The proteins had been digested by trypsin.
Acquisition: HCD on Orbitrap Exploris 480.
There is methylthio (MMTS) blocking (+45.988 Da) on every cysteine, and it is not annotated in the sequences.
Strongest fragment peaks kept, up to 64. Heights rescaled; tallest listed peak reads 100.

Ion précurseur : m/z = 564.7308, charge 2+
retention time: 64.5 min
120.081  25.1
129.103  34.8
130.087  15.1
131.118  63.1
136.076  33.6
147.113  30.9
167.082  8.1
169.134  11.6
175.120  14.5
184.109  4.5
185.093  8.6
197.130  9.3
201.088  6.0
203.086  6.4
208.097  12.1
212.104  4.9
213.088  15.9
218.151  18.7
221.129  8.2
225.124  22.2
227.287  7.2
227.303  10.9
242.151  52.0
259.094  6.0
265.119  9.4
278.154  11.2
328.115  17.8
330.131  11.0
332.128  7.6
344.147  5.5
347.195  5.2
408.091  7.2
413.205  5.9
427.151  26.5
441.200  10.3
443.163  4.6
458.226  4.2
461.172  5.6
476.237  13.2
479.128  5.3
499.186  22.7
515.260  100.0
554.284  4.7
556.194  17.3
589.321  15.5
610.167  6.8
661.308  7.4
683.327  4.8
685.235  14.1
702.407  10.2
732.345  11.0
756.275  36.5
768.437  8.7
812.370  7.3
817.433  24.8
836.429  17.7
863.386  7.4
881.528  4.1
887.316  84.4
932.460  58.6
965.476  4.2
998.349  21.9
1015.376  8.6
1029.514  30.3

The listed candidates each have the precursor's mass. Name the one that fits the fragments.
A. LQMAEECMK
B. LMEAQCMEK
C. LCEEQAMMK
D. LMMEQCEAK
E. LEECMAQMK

Option A, LQMAEECMK.

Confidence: very strong, 99%
Fragment matches: 887.316 y7, 242.151 b2, 756.275 y6, 129.103 y1-H2O, 147.113 y1, 427.151 y3, 499.186 y8-H2O++, 225.124 b2-NH3, 998.349 y8-NH3, 556.194 y4, 130.087 y1-NH3, 685.235 y5, 278.154 y2, 330.131 internal-AEE, 1015.376 y8, 332.128 internal-MAE, 408.091 internal-EEC, 461.172 internal-MAEE, 479.128 internal-AEEC